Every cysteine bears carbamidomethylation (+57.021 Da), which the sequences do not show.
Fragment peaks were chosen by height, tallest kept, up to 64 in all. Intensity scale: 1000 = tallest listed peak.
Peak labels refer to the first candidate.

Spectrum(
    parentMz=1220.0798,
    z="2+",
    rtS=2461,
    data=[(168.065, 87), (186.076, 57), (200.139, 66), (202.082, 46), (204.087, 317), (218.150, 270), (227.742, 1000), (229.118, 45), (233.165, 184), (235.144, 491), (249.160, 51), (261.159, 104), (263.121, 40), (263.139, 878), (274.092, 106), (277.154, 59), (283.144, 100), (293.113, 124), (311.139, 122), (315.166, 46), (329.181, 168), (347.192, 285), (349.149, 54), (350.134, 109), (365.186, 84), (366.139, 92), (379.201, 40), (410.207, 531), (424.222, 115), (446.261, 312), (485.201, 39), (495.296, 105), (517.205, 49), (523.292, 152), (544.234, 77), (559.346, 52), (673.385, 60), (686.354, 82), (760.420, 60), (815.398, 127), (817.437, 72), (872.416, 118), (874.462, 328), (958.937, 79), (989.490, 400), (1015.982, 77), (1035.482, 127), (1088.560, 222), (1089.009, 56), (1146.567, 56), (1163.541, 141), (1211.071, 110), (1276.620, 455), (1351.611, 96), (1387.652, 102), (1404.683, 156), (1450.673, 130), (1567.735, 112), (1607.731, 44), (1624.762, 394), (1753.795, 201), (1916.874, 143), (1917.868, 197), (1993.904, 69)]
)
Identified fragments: 200.139: y2-H2O, 202.082: int(SN), 218.150: y2, 229.118: int(VE), 233.165: int(FI-CO), 235.144: a2, 249.160: int(IY-CO), 261.159: int(FI), 263.139: b2, 277.154: int(IY), 283.144: int(YF-CO), 293.113: int(YE), 311.139: int(YF), 315.166: int(SNI), 329.181: y3-H2O, 347.192: y3, 349.149: int(GYQ), 350.134: int(YEG), 410.207: b3, 424.222: int(YFI), 446.261: y4, 495.296: a4, 523.292: b4, 559.346: y5, 673.385: y6, 686.354: b5, 760.420: y7, 815.398: b6, 817.437: y8, 872.416: b7, 874.462: y9, 958.937: y18++, 989.490: y10, 1035.482: b8, 1088.560: y11, 1089.009: y20++, 1163.541: b9, 1211.071: prec-H2O++, 1276.620: y13, 1351.611: b11, 1387.652: y14-NH3, 1404.683: y14, 1450.673: b12, 1567.735: y15, 1607.731: y16-NH3, 1624.762: y16, 1753.795: y17, 1916.874: y18, 1917.868: y18 isotope, 1993.904: b18
Best candidate: VYFIYEGYQGMVDGGSNIVEAK
ID confidence: secure
Modified residues: none | Cleavages seen: 18 of 21 | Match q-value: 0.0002 | Residues whose order the peaks leave open: V1-Y2, G10-M11, A21-K22

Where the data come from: Digestion protease: trypsin. The spectra were recorded with HCD fragmentation.